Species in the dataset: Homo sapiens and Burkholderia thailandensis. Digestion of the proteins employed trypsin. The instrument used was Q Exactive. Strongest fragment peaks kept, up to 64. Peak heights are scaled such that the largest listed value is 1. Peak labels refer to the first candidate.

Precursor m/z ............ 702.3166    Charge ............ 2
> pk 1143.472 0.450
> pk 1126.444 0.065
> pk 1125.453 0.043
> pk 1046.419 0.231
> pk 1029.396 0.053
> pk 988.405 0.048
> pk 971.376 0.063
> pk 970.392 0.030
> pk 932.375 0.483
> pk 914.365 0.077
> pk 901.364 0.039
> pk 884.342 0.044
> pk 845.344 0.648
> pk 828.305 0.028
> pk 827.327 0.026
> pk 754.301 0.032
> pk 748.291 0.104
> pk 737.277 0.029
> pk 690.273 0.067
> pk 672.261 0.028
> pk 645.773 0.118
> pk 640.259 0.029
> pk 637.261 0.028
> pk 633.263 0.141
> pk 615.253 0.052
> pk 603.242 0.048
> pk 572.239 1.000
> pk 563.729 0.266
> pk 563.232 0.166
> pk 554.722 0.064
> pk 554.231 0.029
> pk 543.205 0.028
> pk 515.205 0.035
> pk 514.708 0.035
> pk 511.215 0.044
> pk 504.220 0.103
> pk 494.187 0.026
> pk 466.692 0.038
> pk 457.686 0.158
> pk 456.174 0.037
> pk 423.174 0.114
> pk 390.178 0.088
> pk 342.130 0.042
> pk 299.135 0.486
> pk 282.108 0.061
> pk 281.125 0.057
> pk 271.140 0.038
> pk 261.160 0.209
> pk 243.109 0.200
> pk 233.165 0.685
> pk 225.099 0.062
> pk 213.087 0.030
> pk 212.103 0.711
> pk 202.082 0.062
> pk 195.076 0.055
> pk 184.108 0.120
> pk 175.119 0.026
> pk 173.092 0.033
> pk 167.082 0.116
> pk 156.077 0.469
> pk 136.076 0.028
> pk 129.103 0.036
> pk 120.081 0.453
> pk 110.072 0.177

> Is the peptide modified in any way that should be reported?
The answer is no.

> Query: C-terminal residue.
H = histidine.

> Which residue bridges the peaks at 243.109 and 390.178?
A residue mass of 147.068, that of phenylalanine (F), matches the observed gap of 147.069.

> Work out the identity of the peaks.
y(1) 156.077
y(2) 243.109
y(3) 390.178
y(4) 504.220
y(5) 633.263
y(6) 748.291
y(7) 845.344
y(7)(2+) 423.174
y(8) 932.375
y(8)(2+) 466.692
y(9) 1046.419
y(10) 1143.472
y(10)(2+) 572.239
y(11)(2+) 645.773
b(2) 261.160
y(2)-18 225.099
y(5)-18 615.253
y(7)-18 827.327
y(8)-18 914.365
y(8)-18(2+) 457.686
y(9)-17 1029.396
y(9)-18(2+) 514.708
y(9)-17(2+) 515.205
y(10)-18 1125.453
y(10)-17 1126.444
y(10)-18(2+) 563.232
y(10)-17(2+) 563.729
y(11)-17(2+) 637.261
a(2) 233.165
int. PN-28 184.108
int. NS 202.082
int. PN 212.103
int. PD 213.087
int. PNS-18 281.125
int. PNS 299.135
int. PDE 342.130
int. PDEN 456.174
int. PNSPD 511.215
int. PDENF 603.242
int. PNSPDE 640.259
int. PDENFS 690.273
imm(H) 110.072
imm(F) 120.081

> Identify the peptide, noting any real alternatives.
IFPNSPDENFSH
Probability correct: 99%

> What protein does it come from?
Large ribosomal subunit protein uL4 (rplD, Q2SU28, Burkholderia thailandensis), residues 88 to 99.

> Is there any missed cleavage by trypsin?
No.

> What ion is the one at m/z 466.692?
Peak at m/z 466.692, assigned y(8)(2+): the last 8 residues (SPDENFSH), charge 2+.